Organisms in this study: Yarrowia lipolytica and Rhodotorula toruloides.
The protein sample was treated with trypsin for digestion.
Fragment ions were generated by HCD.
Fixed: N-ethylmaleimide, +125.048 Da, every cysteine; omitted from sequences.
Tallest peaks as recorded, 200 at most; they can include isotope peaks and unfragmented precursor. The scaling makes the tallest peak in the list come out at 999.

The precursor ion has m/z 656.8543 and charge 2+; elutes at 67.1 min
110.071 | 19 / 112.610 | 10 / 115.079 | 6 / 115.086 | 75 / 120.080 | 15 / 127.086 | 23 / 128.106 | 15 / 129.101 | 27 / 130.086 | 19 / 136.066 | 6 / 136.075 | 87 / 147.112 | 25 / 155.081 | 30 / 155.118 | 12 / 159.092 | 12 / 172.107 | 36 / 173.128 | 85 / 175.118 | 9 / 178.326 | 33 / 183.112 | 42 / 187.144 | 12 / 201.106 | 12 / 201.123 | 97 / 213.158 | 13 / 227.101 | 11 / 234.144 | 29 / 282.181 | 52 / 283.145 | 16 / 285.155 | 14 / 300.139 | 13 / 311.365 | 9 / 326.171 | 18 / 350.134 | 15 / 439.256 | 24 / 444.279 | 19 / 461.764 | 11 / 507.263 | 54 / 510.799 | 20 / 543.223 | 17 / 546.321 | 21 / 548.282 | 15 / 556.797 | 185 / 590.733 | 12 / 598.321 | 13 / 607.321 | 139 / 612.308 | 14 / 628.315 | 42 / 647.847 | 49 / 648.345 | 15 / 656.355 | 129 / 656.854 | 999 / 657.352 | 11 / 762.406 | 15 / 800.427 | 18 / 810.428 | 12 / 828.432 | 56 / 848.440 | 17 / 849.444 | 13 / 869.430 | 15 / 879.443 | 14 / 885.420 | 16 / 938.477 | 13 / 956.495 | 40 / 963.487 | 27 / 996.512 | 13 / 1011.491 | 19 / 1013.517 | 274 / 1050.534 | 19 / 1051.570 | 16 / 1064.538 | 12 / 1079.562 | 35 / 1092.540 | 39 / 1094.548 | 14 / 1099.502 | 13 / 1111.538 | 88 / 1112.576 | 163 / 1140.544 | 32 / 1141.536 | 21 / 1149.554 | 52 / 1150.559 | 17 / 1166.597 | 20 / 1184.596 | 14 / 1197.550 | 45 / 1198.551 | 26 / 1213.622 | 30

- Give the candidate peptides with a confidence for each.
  {"VTVGQCRPLSK": "99%"}

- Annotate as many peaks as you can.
  147.112  y1
234.144  y2
444.279  y4
828.432  y6
956.495  y7
1013.517  y8
507.263  y8^2+
1112.576  y9
556.797  y9^2+
1213.622  y10
607.321  y10^2+
201.123  b2
869.430  b7
1079.562  b9
1166.597  b10
129.101  y1-H2O
130.086  y1-NH3
810.428  y6-H2O
938.477  y7-H2O
548.282  y9-NH3^2+
598.321  y10-H2O^2+
183.112  b2-H2O
282.181  b3-H2O
173.128  a2
1051.570  a9
647.847  precursor-H2O^2+
656.854  precursor^2+
285.155  internal VGQ
648.345  precursor-H2O^2+ iso1
657.352  precursor^2+ iso1

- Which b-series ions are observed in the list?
  b2, b7, b9 and b10.

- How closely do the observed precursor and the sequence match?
  Taking 656.8557 as the calculated m/z, the error equals -2.2 ppm.

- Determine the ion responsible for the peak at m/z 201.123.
  m/z 201.123 is assigned as b2, that is, the first 2 residues (VT), charge 1+.